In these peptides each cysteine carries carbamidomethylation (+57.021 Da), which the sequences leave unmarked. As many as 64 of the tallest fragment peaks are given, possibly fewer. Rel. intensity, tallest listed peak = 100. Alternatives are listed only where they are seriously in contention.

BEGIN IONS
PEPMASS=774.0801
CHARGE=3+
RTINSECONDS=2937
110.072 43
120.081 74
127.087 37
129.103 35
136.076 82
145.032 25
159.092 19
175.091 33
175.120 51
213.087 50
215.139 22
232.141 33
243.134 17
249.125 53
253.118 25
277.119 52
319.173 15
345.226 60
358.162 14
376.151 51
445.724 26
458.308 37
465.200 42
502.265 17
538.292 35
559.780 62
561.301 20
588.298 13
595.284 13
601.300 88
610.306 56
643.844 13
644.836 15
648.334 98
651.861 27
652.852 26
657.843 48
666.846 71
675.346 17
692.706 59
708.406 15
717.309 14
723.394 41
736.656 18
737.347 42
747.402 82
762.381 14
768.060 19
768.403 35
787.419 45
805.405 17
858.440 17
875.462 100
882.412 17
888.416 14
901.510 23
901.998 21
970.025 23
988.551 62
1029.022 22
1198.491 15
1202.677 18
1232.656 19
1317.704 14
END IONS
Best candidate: RFPHHSQLDTLIQVSIESGR, 99%
Theoretical neutral mass: 2319.2084 Da
Precursor mass error: +4.3 ppm
Matched intensity: 54%
Cleavages seen: 15 of 19
Protein: ADP-ribosylhydrolase ARH1 (ADPRH, P54922)
Taxon: Homo sapiens
Residues the ladder does not order: R1-H4, I16-E17
Matched peaks: {"y8": 875.46, "y6": 648.33, "b10-H2O²⁺": 601.30, "y7": 747.40, "F immonium": 120.08, "b11²⁺": 666.85, "y9": 988.55, "b9²⁺": 559.78, "b10²⁺": 610.31, "y1": 175.12, "b11-H2O²⁺": 657.84, "b13²⁺": 787.42, "H immonium": 110.07, "b12²⁺": 723.39, "b4": 538.29, "p-NH3³⁺": 768.40, "y2": 232.14, "b7²⁺": 445.72, "internal-TL": 215.14, "y5": 561.30, "y11": 1202.68, "b8²⁺": 502.27, "internal-IE": 243.13, "y8-NH3": 858.44, "b5": 675.35, "y3": 319.17, "b6": 762.38, "y12": 1317.70}

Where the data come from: The sample under study is from Homo sapiens. Fragmentation type: HCD.